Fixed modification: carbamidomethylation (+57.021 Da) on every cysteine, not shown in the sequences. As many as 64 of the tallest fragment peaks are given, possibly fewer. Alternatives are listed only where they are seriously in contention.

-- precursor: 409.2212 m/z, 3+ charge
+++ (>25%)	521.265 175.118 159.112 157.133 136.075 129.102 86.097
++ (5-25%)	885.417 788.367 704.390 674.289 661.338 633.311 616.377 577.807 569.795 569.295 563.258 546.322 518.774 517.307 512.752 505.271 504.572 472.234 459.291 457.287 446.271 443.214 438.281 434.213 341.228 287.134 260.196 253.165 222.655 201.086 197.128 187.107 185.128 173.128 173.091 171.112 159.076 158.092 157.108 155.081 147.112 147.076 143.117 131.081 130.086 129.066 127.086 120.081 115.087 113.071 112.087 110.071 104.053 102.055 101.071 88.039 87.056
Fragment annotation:
86.097: Imm-L/I
101.071: Imm-Q
102.055: Imm-E
104.053: Imm-M
112.087: Imm-R-NH3
157.108: y1-H2O
157.133: a2
158.092: y1-NH3
175.118: y1
185.128: b2
341.228: b3
434.213: y3
438.281: b4
443.214: y7++
512.752: y8-NH3++
521.265: y8++
563.258: y4
569.295: y9-NH3++
569.795: y9-NH3++ isotope
577.807: y9++
674.289: y5-NH3
788.367: y6
885.417: y7
Peptide call: ALRPPQEQMR
Reliability: high, 99%
Not ruled out: none
PTMs: none
Formula: C51H88N18O15S
Theoretical neutral mass: 1224.6397 Da
Matched intensity: 45%
Bonds covered: 7 of 9
Protein match: PYD and CARD domain containing (LOC115567534, A0A671Y314)
Measured neutral mass: 1224.642 Da
Stretches of unproven order: P5-Q6, Q8-M9

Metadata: Sample species: Sparus aurata. Conditions of this sample: material: liver; trial: overcrowding; time: 54 days. Digestion protease: trypsin. Source instrument: Q Exactive.